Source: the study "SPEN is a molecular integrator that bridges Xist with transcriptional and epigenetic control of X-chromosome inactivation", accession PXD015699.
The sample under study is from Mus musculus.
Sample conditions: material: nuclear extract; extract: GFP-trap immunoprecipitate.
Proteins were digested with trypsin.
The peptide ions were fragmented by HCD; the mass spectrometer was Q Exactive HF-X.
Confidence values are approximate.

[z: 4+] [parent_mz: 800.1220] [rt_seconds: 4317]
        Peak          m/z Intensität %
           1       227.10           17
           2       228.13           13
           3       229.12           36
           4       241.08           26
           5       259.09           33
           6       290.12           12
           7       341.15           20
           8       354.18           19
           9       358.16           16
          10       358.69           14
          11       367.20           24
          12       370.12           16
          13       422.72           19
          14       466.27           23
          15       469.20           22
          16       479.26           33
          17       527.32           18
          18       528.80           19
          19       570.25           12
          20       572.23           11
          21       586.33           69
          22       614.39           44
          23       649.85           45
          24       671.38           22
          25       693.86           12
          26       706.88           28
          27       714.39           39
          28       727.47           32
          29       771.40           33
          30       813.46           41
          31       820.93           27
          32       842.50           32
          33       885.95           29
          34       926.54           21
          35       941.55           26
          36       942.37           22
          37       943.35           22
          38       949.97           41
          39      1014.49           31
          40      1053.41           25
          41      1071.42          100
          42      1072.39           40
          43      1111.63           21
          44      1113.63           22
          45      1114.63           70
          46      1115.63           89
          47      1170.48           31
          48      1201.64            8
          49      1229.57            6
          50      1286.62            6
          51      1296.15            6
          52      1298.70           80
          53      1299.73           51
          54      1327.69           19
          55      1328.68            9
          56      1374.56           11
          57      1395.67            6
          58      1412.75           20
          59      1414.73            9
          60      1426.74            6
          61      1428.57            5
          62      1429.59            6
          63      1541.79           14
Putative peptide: AGPGADTGEEGEVEEEVENPEMVDLPEKLK (99%)
Modifications: none; Formula: C134H213N33O55S; Cleavages seen: 17 of 29; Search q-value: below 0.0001; Source protein: Metastasis-associated protein MTA1 (Mta1, Q8K4B0); Protein positions: 71-100; Observed mass: 3196.459 Da; Order not shown by the fragments: A1-A5, G8-G11, E21-M22, P26-K30
Peaks accounted for:
internal-PE: 227.10
internal-EV: 229.12
internal-EE-H2O: 241.08
internal-EE: 259.09
internal-ENP: 341.15
b5: 354.18
internal-EVE: 358.16
b6: 469.20
b7: 570.25
y5: 614.39
y11++: 649.85
y12++: 706.88
y6: 727.47
y13++: 771.40
y14++: 820.93
y7: 842.50
y8: 941.55
b11: 942.37
y16++: 949.97
y17++: 1014.49
b12-H2O: 1053.41
b12: 1071.42
b13: 1170.48
y10: 1201.64
y11: 1298.70
y12: 1412.75
b15: 1428.57
y13: 1541.79